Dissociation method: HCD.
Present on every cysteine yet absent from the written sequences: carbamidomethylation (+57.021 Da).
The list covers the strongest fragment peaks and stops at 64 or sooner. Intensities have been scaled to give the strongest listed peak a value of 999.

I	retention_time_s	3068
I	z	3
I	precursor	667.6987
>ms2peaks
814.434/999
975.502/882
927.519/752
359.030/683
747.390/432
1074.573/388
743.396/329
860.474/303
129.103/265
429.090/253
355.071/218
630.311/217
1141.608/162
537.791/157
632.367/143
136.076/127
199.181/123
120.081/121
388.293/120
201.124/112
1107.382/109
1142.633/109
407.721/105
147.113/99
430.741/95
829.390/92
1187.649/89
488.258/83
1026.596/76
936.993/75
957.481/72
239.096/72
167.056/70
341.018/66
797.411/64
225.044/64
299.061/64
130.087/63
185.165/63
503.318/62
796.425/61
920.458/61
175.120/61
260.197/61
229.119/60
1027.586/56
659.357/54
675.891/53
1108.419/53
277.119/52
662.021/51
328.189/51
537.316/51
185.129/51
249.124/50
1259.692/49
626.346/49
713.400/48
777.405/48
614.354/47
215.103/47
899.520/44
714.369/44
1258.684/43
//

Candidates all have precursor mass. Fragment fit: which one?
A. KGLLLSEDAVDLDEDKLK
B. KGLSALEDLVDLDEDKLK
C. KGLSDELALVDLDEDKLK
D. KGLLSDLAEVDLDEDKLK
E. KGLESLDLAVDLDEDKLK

Candidate C. Matched b and y ions by option: 16 for A, 19 for B, 22 for C, 17 for D and 18 for E.

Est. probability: 99%
Annotated peaks: 129.103: y1-H2O; 130.087: y1-NH3; 147.113: y1; 185.129: int. LA; 201.124: int. LS; 215.103: int. VD; 229.119: int. DL; 260.197: y2; 328.189: int. LVD; 388.293: y3; 407.721: b8++; 430.741: y7++; 488.258: y8++; 503.318: y4; 537.791: y9++; 614.354: y5-H2O; 630.311: b6; 632.367: y5; 662.021: parent-NH3+++; 743.396: b7; 747.390: y6; 796.425: b8-H2O; 797.411: b8-NH3; 814.434: b8; 860.474: y7; 899.520: a9; 927.519: b9; 936.993: y17++; 975.502: y8; 1026.596: b10; 1074.573: y9; 1141.608: b11; 1187.649: y10; 1258.684: y11; 1259.692: y11 isotope